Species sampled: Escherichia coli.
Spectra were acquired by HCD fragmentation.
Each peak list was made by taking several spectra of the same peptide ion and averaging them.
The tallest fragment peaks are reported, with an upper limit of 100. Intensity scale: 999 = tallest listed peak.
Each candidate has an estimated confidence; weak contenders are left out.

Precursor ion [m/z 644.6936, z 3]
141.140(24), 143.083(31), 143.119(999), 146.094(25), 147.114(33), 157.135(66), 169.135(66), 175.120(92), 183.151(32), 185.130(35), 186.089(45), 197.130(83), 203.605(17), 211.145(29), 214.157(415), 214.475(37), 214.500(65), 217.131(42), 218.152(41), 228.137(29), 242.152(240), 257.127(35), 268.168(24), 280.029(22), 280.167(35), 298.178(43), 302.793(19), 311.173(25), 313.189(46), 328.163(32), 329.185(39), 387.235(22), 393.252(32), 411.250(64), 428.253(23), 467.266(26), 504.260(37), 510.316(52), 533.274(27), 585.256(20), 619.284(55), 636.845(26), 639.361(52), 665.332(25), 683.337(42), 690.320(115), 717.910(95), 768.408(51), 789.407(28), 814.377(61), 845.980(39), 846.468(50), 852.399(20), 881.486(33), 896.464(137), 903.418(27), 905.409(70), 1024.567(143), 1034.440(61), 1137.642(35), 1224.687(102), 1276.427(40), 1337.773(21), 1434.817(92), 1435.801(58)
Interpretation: (cam)-IAAGQPLSIKQEEVHVR (secure)
Chemical formula: C84H142N26O26
Monoisotopic mass: 1931.0589 Da
Organism: Escherichia coli
Stretches of unproven order: G4-Q5, H15-V16
Annotation: int AA at 143.083 | a1 at 143.119 | y1 at 175.120 | int PL-CO at 183.151 | int GQ at 186.089 | int PL at 211.145 | a2 at 214.157 | b2 at 242.152 | int AGQ at 257.127 | int PLS-H2O at 280.167 | int PLS at 298.178 | y5-H2O^2 at 311.173 | b3 at 313.189 | int AAGQ at 328.163 | y3 at 411.250 | y4 at 510.316 | y5 at 639.361 | y12^2 at 717.910 | y6 at 768.408 | y15^2 at 845.980 | y15^2 13C at 846.468 | y16^2 at 881.486 | y7 at 896.464 | y8 at 1024.567 | y9 at 1137.642 | y10 at 1224.687 | y11 at 1337.773 | y12 at 1434.817 | y12 13C at 1435.801